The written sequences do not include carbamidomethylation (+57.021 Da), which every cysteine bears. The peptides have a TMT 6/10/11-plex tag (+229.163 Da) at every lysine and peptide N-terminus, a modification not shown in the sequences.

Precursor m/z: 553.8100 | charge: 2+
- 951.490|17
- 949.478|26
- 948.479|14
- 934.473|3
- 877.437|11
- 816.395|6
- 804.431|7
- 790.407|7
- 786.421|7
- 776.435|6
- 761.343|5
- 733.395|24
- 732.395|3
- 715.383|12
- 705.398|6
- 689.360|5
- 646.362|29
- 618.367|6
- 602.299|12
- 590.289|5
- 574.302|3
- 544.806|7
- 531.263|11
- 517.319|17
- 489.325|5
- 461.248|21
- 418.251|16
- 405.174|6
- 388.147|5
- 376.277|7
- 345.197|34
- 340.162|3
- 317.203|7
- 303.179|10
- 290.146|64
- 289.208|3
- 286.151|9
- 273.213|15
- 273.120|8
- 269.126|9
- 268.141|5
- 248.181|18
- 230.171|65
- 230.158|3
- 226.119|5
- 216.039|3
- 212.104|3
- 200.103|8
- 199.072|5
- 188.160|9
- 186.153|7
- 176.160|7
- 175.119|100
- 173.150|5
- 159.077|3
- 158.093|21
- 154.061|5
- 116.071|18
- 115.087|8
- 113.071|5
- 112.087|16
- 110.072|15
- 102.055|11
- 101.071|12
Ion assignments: y1 = 175.119, y2 = 303.179, y4 = 461.248, y5 = 590.289, y6 = 689.360, y7 = 790.407, b1 = 317.203, b2 = 418.251, b3 = 517.319, b4 = 646.362, b5 = 733.395, b6 = 804.431, y1-NH3 = 158.093, y2-NH3 = 286.151, b5-H2O = 715.383, b6-H2O = 786.421, a1 = 289.208, a3 = 489.325, a4 = 618.367, a5 = 705.398, a6 = 776.435, imm Q = 101.071, imm E = 102.055, imm R-NH3 = 112.087, tag ion = 230.171
Putative peptide: STVESAQR, probability 90%
Precursor mass error: +11.2 ppm; Bond coverage: 7 of 7; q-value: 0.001; Protein's organism: Mus musculus; Precursor neutral mass: 1105.605 Da; Peptide ends: one end was not made by the enzyme

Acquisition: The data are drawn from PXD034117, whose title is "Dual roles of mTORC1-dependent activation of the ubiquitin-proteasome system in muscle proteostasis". The sample under study is from Mus musculus. Conditions of this sample: material: skeletal muscle. Proteolytic enzyme: trypsin. Instrument | Q Exactive HF.